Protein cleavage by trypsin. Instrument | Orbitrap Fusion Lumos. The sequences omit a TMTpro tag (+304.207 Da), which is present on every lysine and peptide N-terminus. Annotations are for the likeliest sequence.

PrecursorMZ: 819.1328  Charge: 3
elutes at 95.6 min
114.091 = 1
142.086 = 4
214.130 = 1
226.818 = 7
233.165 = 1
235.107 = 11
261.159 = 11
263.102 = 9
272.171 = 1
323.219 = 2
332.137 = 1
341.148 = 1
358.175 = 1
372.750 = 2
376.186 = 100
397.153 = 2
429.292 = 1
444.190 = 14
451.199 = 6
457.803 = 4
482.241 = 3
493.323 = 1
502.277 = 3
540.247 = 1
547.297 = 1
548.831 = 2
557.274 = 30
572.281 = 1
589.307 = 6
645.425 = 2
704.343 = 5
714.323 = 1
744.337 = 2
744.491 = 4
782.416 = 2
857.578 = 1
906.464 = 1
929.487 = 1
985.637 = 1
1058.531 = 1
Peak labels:
272.171 → y2 +PR
782.416 → y7
929.487 → y8 +F
1058.531 → y9 +E
645.425 → b3 +IVQ
744.491 → b4 +V
857.578 → b5 +I
985.637 → b7 +GA
Candidates, best first:
#1 IVQVIGAVVDVEFPQDAVPR (0.90)
Precursor mass error: -1.7 ppm
Matched intensity: 6%
Bond coverage: 8 of 19
Observed mass: 2454.377 Da